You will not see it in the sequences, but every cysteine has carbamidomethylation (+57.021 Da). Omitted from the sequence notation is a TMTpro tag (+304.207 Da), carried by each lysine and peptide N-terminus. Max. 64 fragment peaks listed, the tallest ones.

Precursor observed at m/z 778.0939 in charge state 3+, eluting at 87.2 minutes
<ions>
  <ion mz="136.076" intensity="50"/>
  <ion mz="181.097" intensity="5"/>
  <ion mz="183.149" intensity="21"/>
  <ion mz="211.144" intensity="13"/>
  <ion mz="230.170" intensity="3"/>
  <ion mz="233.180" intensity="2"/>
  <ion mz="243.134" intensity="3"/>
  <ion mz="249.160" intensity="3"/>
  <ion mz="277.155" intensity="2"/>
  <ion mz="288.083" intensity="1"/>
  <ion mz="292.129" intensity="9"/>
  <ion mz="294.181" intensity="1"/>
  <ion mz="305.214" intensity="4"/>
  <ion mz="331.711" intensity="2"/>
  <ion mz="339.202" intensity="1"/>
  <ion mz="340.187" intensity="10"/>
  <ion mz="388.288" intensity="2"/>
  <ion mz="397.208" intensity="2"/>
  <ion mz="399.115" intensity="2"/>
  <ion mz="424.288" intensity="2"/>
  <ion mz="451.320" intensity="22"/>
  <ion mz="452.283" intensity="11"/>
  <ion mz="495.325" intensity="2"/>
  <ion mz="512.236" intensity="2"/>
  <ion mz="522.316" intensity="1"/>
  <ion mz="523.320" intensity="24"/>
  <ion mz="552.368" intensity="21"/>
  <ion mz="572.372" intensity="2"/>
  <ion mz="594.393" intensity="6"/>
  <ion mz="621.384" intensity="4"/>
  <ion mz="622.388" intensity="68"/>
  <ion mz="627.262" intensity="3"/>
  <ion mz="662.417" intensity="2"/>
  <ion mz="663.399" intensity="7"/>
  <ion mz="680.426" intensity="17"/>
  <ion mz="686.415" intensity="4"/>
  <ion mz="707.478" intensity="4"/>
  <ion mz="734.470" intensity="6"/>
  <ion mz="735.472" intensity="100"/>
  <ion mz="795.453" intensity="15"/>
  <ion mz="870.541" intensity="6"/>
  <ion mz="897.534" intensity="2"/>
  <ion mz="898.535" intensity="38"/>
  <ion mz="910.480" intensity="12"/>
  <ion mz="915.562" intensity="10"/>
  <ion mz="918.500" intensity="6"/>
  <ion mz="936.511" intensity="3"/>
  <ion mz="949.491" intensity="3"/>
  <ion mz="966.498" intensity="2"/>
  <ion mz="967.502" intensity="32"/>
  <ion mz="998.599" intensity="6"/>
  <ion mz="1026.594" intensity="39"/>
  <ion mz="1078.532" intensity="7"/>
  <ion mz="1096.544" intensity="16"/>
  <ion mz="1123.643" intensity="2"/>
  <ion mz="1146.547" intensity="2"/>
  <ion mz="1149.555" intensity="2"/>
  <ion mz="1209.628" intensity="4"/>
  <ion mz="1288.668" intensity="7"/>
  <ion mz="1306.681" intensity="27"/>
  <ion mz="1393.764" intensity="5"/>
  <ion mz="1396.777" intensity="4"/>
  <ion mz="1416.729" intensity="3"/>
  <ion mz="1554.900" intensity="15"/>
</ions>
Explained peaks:
mz,ion
451.320,y1
552.368,y2
680.426,y3
795.453,y4
910.480,y5
967.502,y6
1096.544,y7
1209.628,y8
1306.681,y9
452.283,b1
523.320,b2
622.388,b3
735.472,b4
898.535,b5
1026.594,b6
1123.643,b7
662.417,y3-H2O
663.399,y3-NH3
331.711,y3-H2O 2+
949.491,y6-H2O
1078.532,y7-H2O
1288.668,y9-H2O
1416.729,y10-H2O
424.288,a1
495.325,a2
594.393,a3
707.478,a4
870.541,a5
998.599,a6
183.149,internal PL-CO
211.144,internal PL
243.134,internal LE
249.160,internal LY-CO
277.155,internal LY
288.083,internal GN[Deamidated]D
292.129,internal YQ
339.202,internal QPL
340.187,internal PLE
397.208,internal PLEG
512.236,internal PLEGN[Deamidated]
627.262,internal PLEGN[Deamidated]D
136.076,imm. Y
305.214,intact tag
Suggested sequence: FAVLYQPLEGN[Deamidated]DQTK (very high, 99%)
Mods: deamidation on N11 | Formula: C94[13C]14H168N20[15N]4O32 | Mass error: -0.4 ppm | Intensity explained: 88% | Source protein: Receptor-type tyrosine-protein phosphatase zeta (Ptprz1, Q62656) | Residues: 346-360

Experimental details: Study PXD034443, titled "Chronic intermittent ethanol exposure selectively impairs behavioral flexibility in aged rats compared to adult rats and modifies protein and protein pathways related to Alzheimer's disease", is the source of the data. The sample material stems from Rattus norvegicus. Experimental condition: material: hippocampus; time: aged (70 weeks old at start); tmt mix: ethanol gavage and water gavage rats; fraction: 8. Protease used: trypsin. What were the spectra measured on? Q Exactive HF.